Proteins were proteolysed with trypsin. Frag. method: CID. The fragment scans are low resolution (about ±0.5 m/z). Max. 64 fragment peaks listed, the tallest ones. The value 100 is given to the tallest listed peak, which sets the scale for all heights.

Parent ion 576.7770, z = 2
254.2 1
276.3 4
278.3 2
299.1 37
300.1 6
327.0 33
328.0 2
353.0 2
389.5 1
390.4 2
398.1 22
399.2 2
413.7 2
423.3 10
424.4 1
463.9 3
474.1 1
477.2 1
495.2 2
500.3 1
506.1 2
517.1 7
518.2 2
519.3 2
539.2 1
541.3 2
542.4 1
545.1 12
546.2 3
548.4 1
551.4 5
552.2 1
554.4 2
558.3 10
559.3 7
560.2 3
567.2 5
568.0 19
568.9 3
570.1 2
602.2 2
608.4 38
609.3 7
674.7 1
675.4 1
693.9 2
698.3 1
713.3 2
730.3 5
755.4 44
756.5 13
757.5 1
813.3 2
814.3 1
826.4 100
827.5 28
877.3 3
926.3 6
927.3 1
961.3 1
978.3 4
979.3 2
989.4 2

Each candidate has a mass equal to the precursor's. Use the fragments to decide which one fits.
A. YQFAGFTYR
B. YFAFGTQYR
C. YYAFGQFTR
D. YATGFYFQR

Candidate C, YYAFGQFTR. How many b and y ions does each candidate match? 4 for A, 4 for B, 16 for C and 3 for D.

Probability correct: 99%
Ions assigned: {"299.1": "a2", "327.0": "b2", "398.1": "b3", "399.2": "b3 M+1", "413.7": "y7 2+", "423.3": "y3", "424.4": "y3 M+1", "495.2": "y8 2+", "545.1": "b4", "546.2": "b4 M+1", "551.4": "y4", "568.0": "prec-H2O 2+", "602.2": "b5", "608.4": "y5", "609.3": "y5 M+1", "730.3": "b6", "755.4": "y6", "756.5": "y6 M+1", "826.4": "y7", "827.5": "y7 M+1", "877.3": "b7", "978.3": "b8", "979.3": "b8 M+1", "989.4": "y8"}